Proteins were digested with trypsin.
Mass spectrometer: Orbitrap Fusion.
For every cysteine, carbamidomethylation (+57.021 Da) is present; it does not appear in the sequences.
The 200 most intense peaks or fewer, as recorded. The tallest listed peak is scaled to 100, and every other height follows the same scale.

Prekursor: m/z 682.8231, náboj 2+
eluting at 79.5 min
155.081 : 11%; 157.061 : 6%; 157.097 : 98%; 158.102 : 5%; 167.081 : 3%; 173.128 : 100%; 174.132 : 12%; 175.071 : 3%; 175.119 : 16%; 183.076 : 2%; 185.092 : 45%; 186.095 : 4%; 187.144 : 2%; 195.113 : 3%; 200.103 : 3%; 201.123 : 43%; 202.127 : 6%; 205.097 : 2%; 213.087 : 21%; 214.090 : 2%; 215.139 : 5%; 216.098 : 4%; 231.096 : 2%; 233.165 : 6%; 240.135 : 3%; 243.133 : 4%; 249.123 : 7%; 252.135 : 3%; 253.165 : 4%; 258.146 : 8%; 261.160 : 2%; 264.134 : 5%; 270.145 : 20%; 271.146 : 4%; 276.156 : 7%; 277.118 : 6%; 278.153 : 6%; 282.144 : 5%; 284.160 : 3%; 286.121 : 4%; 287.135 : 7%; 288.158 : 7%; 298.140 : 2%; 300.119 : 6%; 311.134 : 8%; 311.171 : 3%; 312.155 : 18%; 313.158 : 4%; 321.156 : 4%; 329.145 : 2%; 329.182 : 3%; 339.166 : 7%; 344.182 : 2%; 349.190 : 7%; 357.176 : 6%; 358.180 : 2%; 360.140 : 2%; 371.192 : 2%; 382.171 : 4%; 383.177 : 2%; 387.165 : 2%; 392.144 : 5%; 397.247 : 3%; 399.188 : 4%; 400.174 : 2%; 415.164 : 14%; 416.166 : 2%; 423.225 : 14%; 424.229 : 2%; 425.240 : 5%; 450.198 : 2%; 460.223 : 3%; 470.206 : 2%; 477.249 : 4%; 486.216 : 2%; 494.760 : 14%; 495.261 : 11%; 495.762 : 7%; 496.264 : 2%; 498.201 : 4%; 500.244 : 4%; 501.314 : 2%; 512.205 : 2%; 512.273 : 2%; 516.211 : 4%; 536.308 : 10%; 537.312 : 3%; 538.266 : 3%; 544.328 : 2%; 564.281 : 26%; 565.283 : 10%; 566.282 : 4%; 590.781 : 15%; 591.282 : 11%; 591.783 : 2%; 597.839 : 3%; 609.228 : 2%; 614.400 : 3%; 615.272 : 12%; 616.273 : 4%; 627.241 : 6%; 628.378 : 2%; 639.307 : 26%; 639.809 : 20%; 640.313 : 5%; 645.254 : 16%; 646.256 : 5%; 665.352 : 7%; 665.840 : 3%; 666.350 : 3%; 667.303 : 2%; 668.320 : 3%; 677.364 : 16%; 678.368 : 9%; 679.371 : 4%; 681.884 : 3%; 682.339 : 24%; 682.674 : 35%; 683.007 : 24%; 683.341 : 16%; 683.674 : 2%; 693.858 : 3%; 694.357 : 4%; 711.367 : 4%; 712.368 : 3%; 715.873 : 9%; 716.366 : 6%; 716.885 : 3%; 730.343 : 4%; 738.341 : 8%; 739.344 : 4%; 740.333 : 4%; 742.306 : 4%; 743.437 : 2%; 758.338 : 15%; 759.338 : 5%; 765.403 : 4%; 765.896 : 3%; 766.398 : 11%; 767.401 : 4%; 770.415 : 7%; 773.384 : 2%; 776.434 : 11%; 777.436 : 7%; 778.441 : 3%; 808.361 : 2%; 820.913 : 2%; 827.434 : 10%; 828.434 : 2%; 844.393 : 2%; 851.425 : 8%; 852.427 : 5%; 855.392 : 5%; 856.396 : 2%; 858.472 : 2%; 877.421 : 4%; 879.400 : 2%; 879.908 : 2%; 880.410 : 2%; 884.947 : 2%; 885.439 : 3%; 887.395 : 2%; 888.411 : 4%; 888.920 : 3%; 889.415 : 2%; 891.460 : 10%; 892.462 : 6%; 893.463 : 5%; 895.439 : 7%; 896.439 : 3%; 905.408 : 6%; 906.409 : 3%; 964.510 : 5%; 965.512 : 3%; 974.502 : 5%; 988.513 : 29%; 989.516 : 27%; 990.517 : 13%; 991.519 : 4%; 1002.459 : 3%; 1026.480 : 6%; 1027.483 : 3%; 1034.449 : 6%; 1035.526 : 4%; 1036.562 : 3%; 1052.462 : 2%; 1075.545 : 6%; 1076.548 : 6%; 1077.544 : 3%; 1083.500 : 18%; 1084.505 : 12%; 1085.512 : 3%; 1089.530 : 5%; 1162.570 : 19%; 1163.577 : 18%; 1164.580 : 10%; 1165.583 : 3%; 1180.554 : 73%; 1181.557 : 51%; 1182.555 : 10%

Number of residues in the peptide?
The peptide is 12 residues long.

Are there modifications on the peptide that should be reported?
Modifications to report: none.

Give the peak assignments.
276.156 is y2 +EK, 423.225 is y3 +F, 536.308 is y4 +I, 665.352 is y5 +E, 766.398 is y6 +T, 895.439 is y7 +E, 1026.480 is y8 +M, 1083.500 is y9 +G, 1180.554 is y10 +P, 590.781 is y10^2, 639.307 is y11^2 +P, 185.092 is b2 +SP, 282.144 is b3 +P, 339.166 is b4 +G, 470.206 is b5 +M, 258.146 is y2-H2O, 877.421 is y7-H2O, 167.081 is b2-H2O, 264.134 is b3-H2O, 321.156 is b4-H2O, 157.097 is a2, 311.171 is a4, 252.135 is internal PPG, 286.121 is internal PGM, 344.182 is internal TEI, 360.140 is internal ETE, 383.177 is internal PPGM, 415.164 is internal PGME, 516.211 is internal PGMET, 645.254 is internal PGMETE, 158.102 is a2 13C, 186.095 is b2 13C, 416.166 is internal PGME 13C, 424.229 is y3 13C, 537.312 is y4 13C, 591.282 is y10^2 13C, 591.783 is y10^2 13C2, 639.809 is y11^2 13C, 640.313 is y11^2 13C2, 646.256 is internal PGMETE 13C, 666.350 is y5 13C, 767.401 is y6 13C, 896.439 is y7 13C, 1027.483 is y8 13C, 1084.505 is y9 13C, 1085.512 is y9 13C2, 1181.557 is y10 13C, 1182.555 is y10 13C2

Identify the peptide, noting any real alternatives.
SPPGMETEIFEK
How sure: 99%
Probably mixed in: SLSSPDVISQAMK [z=2] - 201.123 is b2, 278.153 is y2, 288.158 is b3, 349.190 is y3, 477.249 is y4, 564.281 is y5, 677.364 is y6, 776.434 is y7, 891.460 is y8, 988.513 is y9, 1075.545 is y10, 1162.570 is y11